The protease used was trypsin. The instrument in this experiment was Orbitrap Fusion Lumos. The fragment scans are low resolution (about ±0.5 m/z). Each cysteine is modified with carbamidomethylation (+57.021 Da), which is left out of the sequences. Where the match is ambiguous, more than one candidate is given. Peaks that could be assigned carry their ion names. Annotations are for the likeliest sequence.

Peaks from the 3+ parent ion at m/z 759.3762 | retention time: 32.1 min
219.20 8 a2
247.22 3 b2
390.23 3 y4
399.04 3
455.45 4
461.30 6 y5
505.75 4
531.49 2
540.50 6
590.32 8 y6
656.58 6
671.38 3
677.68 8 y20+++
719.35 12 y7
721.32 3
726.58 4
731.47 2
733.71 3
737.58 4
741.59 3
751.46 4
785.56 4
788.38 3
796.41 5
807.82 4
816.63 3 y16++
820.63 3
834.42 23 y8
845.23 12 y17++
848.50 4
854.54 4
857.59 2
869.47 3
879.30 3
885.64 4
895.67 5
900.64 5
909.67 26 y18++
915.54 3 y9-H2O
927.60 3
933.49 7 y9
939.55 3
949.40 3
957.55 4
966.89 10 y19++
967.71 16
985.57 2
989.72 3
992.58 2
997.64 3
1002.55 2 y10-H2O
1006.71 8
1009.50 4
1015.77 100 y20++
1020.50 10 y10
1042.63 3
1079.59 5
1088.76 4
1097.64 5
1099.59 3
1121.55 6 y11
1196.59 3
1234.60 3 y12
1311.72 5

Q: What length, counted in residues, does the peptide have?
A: 22 residues long.

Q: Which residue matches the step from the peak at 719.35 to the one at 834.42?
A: For a gap of 115.07, the match is aspartate (D), with residue mass 115.03.

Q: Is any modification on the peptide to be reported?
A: No, nothing to report.

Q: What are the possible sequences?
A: VFPDEGGRLALTSVDEEAAGSR [almost certain, 99%]

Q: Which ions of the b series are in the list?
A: b2.

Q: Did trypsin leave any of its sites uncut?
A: The sequence shows 1: after R8.

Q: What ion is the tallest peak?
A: The ion at m/z 1015.77 is y20++, corresponding to the last 20 residues (PDEGGRLALTSVDEEAAGSR), charge 2+.

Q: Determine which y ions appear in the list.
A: y4, y5, y6, y7, y8, y9, y10, y11, y12, y16, y17, y18, y19 and y20.